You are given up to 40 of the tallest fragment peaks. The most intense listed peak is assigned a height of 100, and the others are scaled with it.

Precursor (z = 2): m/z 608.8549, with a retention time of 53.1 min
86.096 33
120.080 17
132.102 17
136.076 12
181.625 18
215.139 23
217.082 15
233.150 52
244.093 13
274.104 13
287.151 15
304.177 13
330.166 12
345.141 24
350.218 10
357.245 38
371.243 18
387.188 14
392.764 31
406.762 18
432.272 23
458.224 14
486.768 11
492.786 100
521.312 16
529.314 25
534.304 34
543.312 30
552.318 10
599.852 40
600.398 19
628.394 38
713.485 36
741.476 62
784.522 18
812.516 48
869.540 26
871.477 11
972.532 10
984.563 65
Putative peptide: FRKPVIAGDTL
ID confidence: 0.99
Modifications: none; Molecular formula: C56H93N15O15; Monoisotopic mass: 1215.6976 Da; Mass error: -1.9 ppm; Matched intensity: 82%; Backbone bonds with an ion: 8 of 10; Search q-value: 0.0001; Order not fixed by the main ion series: F1-R2, P4-V5
Peaks accounted for: 86.096 (imm. L/I), 120.080 (imm. F), 132.102 (y1), 215.139 (y2-H2O), 217.082 (int DT), 233.150 (y2), 244.093 (int AGD), 274.104 (int GDT), 287.151 (b2-NH3), 304.177 (b2), 330.166 (y3-H2O), 345.141 (int AGDT), 371.243 (b6^2+), 387.188 (y4-H2O), 406.762 (b7^2+), 432.272 (b3), 458.224 (y5-H2O), 492.786 (b9^2+), 534.304 (b10-H2O^2+), 543.312 (b10^2+), 599.852 (p-H2O^2+), 600.398 (a5), 628.394 (b5), 713.485 (a6), 741.476 (b6), 784.522 (a7), 812.516 (b7), 869.540 (b8), 984.563 (b9)

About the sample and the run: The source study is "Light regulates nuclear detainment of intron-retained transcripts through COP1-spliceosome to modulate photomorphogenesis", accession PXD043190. Sample organism: Arabidopsis thaliana. Recorded for this sample: genotype: DCS1 overexpression (YFP tag); treatment: immunoprecipitation bait DCS1 (YFP tag). Protease used: trypsin. Setup: Orbitrap Fusion, HCD.